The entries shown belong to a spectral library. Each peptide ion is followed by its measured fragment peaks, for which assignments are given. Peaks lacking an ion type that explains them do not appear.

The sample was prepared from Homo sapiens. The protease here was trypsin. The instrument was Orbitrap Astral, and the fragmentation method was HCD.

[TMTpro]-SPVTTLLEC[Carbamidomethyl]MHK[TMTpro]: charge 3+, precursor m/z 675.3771
110.071/600 imm(H);294.690/351 y2++;298.176/120 internal PVT;305.214/226 whole tag;
392.246/451 b1+;451.319/926 y1+;588.375/999 b3+;671.405/155 b4-H2O+;
719.418/181 y3+;772.450/290 b5-H2O+;790.458/180 b5+;879.450/258 y4+;
903.543/325 b6+;990.484/192 y5-H2O+;1008.489/171 y5+;1016.634/178 b7+;
1121.568/180 y6+
Probability correct: 99%

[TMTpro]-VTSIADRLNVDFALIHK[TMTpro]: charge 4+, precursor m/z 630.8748
110.071/326 imm(H);120.081/378 imm(F);294.692/656 y2++;404.287/207 b1+;
451.320/999 y1+;588.377/805 y2+;705.433/328 b4+;744.918/541 b11++;
818.460/901 b12++;891.502/247 b6+;910.517/853 b14++
Probability correct: 99%

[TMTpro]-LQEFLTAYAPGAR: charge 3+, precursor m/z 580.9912
120.080/896 imm(F);136.075/109 imm(Y);155.081/103 internal PG;175.118/111 y1+;
305.214/131 whole tag;383.203/287 y4-NH3+;390.306/102 a1+;400.230/429 y4+;
418.298/174 b1+;471.268/284 y5+;546.359/324 b2+;634.329/859 y6+;
675.400/999 b3+;705.367/189 y7+;806.412/485 y8+;822.466/544 b4+;
919.505/103 y9+
Probability correct: 99%

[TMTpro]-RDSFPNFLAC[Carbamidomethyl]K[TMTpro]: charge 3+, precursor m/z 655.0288
120.080/540 imm(F);305.213/326 whole tag;306.184/120 y2++;359.169/128 internal FPN;
451.321/563 y1+;461.314/119 b1+;511.275/656 b6++;584.808/467 b7++;
611.349/641 y2+;646.348/153 b3-NH3+;649.356/178 parent-NH3+++;649.686/233 parent-NH3+++ M+1;
676.867/118 b9++;682.385/999 y3+;810.454/274 b4+;1004.509/195 b6-NH3+;
1021.539/239 b6+;1022.535/305 b6+ M+1
Probability correct: 99%

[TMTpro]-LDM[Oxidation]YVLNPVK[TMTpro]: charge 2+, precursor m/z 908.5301
305.217/278 whole tag;390.306/185 a1+;418.297/659 b1+;451.318/999 y1+;
533.331/740 b2+;616.363/155 b3-CH4SO+;647.440/861 y3+;761.484/428 y4+;
779.427/481 b4-CH4SO+;843.425/416 b4+;876.534/844 parent-CH4SO++;942.495/342 b5+;
991.572/532 b6-CH4SO+;1169.615/211 b7+;1266.680/286 b8+
Probability correct: 99%